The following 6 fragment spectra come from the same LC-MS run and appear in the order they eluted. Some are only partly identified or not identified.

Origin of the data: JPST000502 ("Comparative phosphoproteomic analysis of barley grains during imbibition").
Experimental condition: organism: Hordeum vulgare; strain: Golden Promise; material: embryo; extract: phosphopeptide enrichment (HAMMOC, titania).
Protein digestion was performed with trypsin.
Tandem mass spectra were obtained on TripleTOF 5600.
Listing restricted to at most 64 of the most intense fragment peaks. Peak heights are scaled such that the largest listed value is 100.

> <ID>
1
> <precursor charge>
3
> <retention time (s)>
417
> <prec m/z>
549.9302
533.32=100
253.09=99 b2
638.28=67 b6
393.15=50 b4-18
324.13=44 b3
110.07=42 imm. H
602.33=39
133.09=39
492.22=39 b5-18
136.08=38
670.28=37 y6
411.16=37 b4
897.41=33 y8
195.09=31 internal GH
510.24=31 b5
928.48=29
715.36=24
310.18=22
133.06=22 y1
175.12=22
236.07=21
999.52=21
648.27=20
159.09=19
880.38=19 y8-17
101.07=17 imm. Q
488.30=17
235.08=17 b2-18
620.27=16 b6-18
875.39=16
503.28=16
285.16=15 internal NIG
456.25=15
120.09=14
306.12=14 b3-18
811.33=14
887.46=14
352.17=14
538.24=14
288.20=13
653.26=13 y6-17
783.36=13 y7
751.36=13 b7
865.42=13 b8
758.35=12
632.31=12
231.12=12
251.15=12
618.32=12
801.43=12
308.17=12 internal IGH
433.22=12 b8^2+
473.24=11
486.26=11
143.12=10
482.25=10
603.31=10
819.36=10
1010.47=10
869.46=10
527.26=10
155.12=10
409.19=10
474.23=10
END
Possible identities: {"DHASVQINIGHVDEN": "99%"}
PTMs: none; Molecular formula: C68H106N22O26; Explained intensity: 49%; Bond coverage: 9 of 14; Termini: one end was not made by the enzyme

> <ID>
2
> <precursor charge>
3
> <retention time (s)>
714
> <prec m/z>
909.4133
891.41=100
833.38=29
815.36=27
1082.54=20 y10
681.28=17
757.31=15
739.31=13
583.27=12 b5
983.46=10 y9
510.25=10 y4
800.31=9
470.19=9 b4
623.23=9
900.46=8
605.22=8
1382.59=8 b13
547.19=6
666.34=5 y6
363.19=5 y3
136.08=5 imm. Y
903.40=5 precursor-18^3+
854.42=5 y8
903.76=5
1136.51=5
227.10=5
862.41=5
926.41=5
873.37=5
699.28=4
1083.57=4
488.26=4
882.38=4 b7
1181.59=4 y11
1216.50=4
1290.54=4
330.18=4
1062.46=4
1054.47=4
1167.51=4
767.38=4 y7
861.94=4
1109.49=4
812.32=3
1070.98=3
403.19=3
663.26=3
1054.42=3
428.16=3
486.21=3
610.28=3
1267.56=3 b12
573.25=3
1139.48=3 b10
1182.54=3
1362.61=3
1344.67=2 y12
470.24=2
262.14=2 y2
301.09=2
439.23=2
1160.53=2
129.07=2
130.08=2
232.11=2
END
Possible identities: {"NPEEIPW(ox)GEAGADYVVESTGVFTDK": "35%"}

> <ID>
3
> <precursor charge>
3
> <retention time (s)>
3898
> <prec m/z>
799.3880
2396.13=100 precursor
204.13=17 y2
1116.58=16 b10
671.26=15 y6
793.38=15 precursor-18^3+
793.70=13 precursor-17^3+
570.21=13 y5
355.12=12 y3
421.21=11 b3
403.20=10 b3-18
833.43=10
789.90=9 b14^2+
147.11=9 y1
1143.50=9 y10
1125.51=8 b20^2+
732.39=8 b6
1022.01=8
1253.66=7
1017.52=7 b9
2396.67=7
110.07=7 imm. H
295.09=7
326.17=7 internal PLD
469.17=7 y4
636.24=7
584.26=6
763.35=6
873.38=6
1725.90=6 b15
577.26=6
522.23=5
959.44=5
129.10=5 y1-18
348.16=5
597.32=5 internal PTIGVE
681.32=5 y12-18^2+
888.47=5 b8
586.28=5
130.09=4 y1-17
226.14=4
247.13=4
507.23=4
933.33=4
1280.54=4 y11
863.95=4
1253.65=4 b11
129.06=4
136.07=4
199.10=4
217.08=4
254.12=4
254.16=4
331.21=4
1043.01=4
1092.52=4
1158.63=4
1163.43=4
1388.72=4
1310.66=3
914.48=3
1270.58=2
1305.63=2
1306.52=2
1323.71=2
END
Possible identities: {"KYEPTIGVEVHPLDFTTNC(triox)GK": "90%"}
PTMs: trioxidation on C19; Molecular formula: C105H162N26O36S; Explained intensity: 66%; Bond coverage: 13 of 20

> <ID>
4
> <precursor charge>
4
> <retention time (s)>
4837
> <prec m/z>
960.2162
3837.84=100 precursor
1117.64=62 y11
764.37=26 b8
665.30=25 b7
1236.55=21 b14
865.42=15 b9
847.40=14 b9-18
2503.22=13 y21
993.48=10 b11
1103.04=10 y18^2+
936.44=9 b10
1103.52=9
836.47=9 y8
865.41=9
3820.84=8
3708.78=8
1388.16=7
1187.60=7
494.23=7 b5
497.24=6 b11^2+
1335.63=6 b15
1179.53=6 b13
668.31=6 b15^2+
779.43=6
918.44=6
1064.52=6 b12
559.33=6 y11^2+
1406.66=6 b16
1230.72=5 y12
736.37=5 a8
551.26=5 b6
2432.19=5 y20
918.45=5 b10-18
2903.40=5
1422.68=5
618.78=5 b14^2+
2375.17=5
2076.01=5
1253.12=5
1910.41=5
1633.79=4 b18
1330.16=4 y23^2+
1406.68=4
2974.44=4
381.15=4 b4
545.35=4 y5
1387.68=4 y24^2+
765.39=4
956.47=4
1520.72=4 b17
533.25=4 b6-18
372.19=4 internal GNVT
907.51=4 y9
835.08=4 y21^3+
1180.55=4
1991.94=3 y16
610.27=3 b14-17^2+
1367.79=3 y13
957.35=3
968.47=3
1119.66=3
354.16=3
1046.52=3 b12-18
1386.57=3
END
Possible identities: {"HAGDLGNVTAGADGVANINVTDC(gsh)HIPLAGPHSIIGR": "85%"}
PTMs: glutathionylation on C23; Molecular formula: C160H257N51O55S2; Explained intensity: 78%; Bond coverage: 22 of 35

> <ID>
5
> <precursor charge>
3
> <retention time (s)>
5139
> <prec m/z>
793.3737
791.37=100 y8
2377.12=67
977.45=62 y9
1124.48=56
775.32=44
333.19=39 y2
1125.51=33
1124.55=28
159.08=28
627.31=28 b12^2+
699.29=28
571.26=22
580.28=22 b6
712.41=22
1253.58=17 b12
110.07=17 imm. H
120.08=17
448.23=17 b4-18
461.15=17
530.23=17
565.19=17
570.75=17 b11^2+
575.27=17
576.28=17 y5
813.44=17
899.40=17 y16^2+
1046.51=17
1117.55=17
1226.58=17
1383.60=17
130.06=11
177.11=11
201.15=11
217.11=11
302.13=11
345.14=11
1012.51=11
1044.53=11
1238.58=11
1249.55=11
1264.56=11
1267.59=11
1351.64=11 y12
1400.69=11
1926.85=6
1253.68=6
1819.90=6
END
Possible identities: {"LQHSGGPYGENIFWGSAGADWK as its M+1 isotope": "90%"}
PTMs: none; Molecular formula: C109H149N29O32; Explained intensity: 36%; Bond coverage: 8 of 21

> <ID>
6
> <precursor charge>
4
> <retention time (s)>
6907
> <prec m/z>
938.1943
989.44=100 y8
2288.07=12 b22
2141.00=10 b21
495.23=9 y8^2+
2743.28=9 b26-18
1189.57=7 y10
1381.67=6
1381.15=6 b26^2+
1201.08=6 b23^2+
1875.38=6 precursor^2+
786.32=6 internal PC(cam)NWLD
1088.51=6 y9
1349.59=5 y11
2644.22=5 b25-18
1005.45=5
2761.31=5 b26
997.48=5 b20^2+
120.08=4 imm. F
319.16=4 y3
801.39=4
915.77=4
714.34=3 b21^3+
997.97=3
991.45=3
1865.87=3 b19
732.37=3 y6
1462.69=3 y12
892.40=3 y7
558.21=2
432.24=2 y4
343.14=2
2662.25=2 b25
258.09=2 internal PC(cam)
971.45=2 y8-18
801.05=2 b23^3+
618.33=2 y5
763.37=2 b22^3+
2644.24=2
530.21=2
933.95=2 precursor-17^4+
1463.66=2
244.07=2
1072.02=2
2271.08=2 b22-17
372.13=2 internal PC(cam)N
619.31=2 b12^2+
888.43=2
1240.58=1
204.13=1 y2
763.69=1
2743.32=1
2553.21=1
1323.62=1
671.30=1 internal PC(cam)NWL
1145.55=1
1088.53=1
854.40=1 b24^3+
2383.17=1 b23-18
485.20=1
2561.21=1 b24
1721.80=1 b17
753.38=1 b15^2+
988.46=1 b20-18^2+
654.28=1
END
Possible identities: {"HTKPGILSM(ox)ANAGPNTN(deam)GSQFFIC(cam)TVPC(cam)NWLDGK": "60%", "HTKP(ox)GILSMANAGPNTN(deam)GSQFFIC(cam)TVPC(cam)NWLDGK": "25%"}
These differ only in where the modification sits.